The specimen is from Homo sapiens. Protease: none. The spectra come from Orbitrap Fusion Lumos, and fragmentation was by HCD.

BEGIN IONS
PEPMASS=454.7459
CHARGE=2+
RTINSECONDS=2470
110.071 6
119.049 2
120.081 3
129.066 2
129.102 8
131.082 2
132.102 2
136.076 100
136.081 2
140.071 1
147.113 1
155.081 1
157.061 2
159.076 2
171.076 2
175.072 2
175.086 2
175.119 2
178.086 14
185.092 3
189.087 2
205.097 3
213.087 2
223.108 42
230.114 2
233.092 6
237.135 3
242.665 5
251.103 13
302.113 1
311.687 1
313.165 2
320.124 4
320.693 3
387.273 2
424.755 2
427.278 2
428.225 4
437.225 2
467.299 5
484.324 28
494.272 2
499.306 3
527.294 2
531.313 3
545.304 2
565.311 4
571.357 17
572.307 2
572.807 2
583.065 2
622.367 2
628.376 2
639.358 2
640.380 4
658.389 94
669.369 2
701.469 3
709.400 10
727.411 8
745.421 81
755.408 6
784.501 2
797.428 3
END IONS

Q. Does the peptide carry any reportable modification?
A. The answer is no.

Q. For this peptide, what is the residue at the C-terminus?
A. Residue: leucine or isoleucine (L/I).

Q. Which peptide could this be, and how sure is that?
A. YSSSPRVL, 0.99

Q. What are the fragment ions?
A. {"132.102": "y1+", "136.076": "Imm-Y", "157.061": "internal SS-H2O", "175.072": "internal SS", "185.092": "internal SP", "223.108": "a2+", "233.092": "b2-H2O+", "242.665": "y4++", "251.103": "b2+", "320.124": "b3-H2O+", "320.693": "y6-H2O++", "387.273": "y3+", "428.225": "internal SSPR", "467.299": "y4-NH3+", "484.324": "y4+", "571.357": "y5+", "640.380": "y6-H2O+", "658.389": "y6+", "727.411": "y7-H2O+", "745.421": "y7+"}

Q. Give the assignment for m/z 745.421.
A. You are looking at y7+ at m/z 745.421, which corresponds to the last 7 residues (SSSPRVL), charge 1+.

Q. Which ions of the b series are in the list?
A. b2.

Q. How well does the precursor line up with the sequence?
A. Computed m/z 454.7454, giving +1.0 ppm error.